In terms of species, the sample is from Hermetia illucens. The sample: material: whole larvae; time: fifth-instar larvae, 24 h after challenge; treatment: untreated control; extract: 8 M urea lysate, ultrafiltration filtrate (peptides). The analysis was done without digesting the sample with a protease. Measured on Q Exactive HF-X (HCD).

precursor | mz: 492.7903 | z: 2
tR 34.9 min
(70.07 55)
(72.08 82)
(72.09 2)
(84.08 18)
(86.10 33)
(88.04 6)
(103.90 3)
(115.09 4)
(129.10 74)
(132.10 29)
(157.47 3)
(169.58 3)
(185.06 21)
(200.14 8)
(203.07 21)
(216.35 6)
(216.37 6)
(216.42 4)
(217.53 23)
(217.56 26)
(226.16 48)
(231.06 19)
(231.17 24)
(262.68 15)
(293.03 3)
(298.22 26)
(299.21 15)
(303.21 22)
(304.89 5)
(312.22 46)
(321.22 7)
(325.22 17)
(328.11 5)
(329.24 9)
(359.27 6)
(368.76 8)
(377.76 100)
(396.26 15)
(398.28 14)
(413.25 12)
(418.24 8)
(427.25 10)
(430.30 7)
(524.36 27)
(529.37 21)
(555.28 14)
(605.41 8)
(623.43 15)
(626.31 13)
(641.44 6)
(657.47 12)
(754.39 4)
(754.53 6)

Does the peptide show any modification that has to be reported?
Negative.

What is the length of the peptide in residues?
Its length is 9 residues.

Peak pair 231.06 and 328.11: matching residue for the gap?
The distance between the peaks is 97.05, which fits the residue mass of proline (P), 97.05.

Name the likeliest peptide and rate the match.
1. DDPKVAKVL (0.99)

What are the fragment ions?
- 70.07: immonium P
- 72.08: immonium V
- 84.08: immonium K-17
- 86.10: immonium L/I
- 88.04: a1
- 132.10: y1
- 200.14: internal-AK
- 203.07: a2
- 226.16: internal-PK
- 231.06: b2
- 231.17: y2
- 299.21: internal-KVA
- 325.22: internal-PKV
- 328.11: b3
- 329.24: y6(2+)
- 359.27: y3
- 377.76: y7(2+)
- 396.26: internal-PKVA
- 398.28: internal-VAKV
- 418.24: b8-18(2+)
- 427.25: b8(2+)
- 430.30: y4
- 524.36: internal-PKVAK
- 529.37: y5
- 555.28: b5
- 623.43: internal-PKVAKV
- 626.31: b6
- 657.47: y6
- 754.53: y7

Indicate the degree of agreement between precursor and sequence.
The expected m/z is 492.7898, making the error +0.9 ppm.